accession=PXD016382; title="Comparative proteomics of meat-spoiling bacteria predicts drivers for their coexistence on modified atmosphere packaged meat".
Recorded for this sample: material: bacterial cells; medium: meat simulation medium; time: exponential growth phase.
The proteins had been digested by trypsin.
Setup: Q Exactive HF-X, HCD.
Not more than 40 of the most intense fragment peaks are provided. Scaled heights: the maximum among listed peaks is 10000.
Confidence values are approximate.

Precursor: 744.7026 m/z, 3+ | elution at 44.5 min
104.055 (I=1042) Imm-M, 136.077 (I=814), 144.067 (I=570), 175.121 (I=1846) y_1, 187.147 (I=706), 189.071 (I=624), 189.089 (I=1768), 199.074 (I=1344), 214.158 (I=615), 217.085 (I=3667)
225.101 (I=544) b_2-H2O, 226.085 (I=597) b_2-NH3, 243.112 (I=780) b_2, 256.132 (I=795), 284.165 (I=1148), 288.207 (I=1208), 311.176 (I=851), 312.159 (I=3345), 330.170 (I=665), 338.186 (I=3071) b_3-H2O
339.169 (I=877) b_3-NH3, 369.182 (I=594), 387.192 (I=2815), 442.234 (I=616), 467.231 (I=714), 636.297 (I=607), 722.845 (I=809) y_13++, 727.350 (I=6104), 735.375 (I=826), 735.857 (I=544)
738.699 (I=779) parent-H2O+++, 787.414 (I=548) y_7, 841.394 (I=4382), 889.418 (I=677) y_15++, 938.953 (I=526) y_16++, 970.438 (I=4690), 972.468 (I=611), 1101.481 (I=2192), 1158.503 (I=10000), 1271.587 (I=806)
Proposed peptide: QNIVFWHSM[+15.9949]TGQNAQAIDR 0.90
Mods: oxidation on M9; Chemical formula: C96H146N30O30S; Mass error: +14.2 ppm; Bond coverage: 6 of 18
Likely co-fragmented peptide: DTIGMENPYEYR (2+), giving b_2 217.09, b_3 330.17, b_4 387.19, y_3 467.23, y_5 727.35, y_6 841.39, y_7 970.44, y_8 1101.48, y_9 1158.50, y_10 1271.59